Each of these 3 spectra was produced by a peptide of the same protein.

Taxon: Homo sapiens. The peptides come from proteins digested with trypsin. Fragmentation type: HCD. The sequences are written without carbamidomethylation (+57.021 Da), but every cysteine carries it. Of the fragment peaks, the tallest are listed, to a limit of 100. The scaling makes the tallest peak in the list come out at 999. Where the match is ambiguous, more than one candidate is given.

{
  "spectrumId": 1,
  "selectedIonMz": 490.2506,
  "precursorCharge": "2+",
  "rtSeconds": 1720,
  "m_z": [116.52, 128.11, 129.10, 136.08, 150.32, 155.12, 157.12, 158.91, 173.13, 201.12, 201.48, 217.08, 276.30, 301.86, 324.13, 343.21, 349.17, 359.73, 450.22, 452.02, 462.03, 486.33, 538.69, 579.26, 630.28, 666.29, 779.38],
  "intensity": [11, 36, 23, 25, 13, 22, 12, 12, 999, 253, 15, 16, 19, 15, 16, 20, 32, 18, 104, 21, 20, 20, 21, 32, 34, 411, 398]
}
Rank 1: SIISETSN[+0.9840]K - very strong, 99%
Matched peaks: y3 349.17; y4 450.22; y5 579.26; y6 666.29; y7 779.38; b2 201.12; y1-H2O 129.10; a2 173.13; internal SE 217.08

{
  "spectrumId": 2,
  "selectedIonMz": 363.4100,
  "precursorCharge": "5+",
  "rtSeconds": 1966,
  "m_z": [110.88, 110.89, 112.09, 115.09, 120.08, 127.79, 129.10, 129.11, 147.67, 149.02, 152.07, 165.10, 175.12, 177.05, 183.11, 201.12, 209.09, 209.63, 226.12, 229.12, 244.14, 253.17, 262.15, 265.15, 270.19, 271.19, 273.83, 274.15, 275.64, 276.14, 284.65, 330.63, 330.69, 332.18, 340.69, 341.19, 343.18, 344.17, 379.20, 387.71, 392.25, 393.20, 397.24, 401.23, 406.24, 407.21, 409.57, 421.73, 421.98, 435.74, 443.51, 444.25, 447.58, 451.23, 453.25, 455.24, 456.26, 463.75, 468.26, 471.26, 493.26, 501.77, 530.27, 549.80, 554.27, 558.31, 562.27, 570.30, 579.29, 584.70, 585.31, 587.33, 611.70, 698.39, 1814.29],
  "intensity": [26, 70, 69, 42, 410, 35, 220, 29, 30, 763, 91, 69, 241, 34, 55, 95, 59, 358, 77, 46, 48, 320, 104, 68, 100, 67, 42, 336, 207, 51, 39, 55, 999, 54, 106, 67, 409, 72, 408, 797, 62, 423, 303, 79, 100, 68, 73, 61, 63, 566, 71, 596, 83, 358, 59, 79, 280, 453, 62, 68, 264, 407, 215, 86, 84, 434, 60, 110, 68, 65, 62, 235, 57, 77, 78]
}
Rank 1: IRADNKLDINLERSR - strong, 90%
Matched peaks: y1 175.12; y2 262.15; y3++ 209.63; y4++ 274.15; y5++ 330.69; y6++ 387.71; y7++ 444.25; y8++ 501.77; y9++ 558.31; b2 270.19; b4 456.26; b5 570.30; b6 698.39; b7++ 406.24; b8++ 463.75; y2-H2O 244.14; y3-NH3 401.23; y4-NH3 530.27; y4-H2O++ 265.15; y6-NH3++ 379.20; y7-NH3++ 435.74; y8-NH3++ 493.26; y9-NH3++ 549.80; b2-NH3 253.17; b6-H2O++ 340.69; b6-NH3++ 341.19; b7-H2O++ 397.24; b8-NH3++ 455.24; internal LD-CO 201.12; internal LD 229.12; internal RAD 343.18; internal DNKL 471.26; immonium R-NH3 112.09; immonium R 129.11

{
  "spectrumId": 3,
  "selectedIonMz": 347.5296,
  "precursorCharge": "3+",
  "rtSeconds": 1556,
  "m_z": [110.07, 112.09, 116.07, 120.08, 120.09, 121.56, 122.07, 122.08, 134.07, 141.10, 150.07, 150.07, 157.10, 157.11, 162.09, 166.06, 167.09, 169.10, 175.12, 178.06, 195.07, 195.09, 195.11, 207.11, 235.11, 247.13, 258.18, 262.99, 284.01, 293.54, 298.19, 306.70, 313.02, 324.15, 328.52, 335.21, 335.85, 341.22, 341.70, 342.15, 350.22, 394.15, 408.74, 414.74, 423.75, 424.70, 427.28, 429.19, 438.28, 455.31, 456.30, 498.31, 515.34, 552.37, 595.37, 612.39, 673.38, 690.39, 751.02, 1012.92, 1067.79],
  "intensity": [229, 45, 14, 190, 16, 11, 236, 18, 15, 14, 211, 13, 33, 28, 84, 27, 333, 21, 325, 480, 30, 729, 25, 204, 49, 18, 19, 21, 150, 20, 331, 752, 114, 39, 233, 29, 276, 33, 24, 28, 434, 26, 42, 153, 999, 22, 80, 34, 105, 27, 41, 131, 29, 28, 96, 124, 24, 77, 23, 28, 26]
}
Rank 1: GHFSPALRR - very strong, 99%
Matched peaks: y1 175.12; y4 515.34; y4++ 258.18; y5 612.39; y5++ 306.70; y6++ 350.22; y7++ 423.75; y8+++ 328.52; b2 195.09; b3 342.15; b4 429.19; y1-H2O 157.11; y3-NH3 427.28; y4-NH3 498.31; y5-NH3 595.37; y5-NH3++ 298.19; y6-H2O++ 341.22; y7-H2O++ 414.74; b3-H2O 324.15; a2 167.09; internal PA-CO 141.10; internal PA 169.10; internal FS-CO 207.11; internal FS 235.11; internal PALR 438.28; immonium H 110.07; immonium R-NH3 112.09; immonium F 120.08

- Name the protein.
  Coiled-coil domain-containing protein 90B, mitochondrial (CCDC90B, Q9GZT6).

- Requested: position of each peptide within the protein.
  GHFSPALRR (25-33), IRADNKLDINLERSR (162-176), SIISETSNK (204-212).

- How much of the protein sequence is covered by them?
  Of 254 residues, they cover 33 (13%).